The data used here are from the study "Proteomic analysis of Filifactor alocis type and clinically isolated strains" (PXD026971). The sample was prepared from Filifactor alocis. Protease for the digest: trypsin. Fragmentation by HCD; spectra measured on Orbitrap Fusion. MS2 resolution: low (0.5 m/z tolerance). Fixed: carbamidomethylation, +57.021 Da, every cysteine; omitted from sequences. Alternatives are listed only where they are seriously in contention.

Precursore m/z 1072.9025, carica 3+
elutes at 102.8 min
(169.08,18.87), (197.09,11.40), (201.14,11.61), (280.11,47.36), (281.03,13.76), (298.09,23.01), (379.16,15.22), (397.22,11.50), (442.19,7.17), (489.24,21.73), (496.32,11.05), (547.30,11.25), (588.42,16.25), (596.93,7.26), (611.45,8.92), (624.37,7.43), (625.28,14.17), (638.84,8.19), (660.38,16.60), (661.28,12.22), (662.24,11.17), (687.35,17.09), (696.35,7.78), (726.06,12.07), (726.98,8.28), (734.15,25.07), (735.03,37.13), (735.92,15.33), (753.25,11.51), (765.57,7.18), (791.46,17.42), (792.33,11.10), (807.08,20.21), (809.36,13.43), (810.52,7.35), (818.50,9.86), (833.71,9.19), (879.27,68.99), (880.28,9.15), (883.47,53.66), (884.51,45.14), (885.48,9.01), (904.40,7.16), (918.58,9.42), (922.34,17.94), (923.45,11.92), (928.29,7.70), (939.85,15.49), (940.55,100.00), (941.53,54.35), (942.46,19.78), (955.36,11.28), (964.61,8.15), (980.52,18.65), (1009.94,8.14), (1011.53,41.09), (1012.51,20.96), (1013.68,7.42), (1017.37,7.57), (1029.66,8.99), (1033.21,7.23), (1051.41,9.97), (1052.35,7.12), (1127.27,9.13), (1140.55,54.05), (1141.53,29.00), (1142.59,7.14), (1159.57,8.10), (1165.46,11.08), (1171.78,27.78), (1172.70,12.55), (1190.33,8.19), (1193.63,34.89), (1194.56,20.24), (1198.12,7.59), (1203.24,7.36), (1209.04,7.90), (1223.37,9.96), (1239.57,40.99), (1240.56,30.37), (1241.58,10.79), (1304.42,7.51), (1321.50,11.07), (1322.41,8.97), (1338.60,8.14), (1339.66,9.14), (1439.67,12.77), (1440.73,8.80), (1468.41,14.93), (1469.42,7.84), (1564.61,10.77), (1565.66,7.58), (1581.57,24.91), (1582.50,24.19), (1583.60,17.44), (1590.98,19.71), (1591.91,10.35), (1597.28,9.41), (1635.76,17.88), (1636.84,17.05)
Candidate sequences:
1. IGM[Oxidation]TQIFDENGVM[Oxidation]IPVTVVEAGPVVVTQIK (99%)
Molecular formula: C143H238N34O45S2; Precursor error: +1.1 ppm; Share of listed intensity explained: 49%; Cleavages seen: 18 of 29; Protein: Large ribosomal subunit protein uL3 (rplC, D6GQ72); Taxon: Filifactor alocis
Peak identities: [(442.19, "y8(2+)"), (489.24, "y4"), (547.30, "b5"), (588.42, "y5"), (660.38, "b6"), (687.35, "y6"), (735.03, "b13(2+)"), (818.50, "y16(2+)"), (883.47, "y8"), (904.40, "b8-H2O"), (922.34, "b8"), (939.85, "b17(2+)"), (940.55, "y9"), (941.53, "y9 isotope"), (980.52, "b18-H2O(2+)"), (1011.53, "y10"), (1012.51, "y10 isotope"), (1051.41, "b9"), (1052.35, "b9 isotope"), (1140.55, "y11"), (1141.53, "y11 isotope"), (1165.46, "b10"), (1239.57, "y12"), (1240.56, "y12 isotope"), (1304.42, "b12-NH3"), (1321.50, "b12"), (1322.41, "b12 isotope"), (1338.60, "y13"), (1439.67, "y14"), (1440.73, "y14 isotope"), (1468.41, "b13"), (1469.42, "b13 isotope"), (1564.61, "b14-NH3"), (1565.66, "b14-NH3 isotope"), (1581.57, "b14"), (1582.50, "b14 isotope"), (1635.76, "y16"), (1636.84, "y16 isotope")]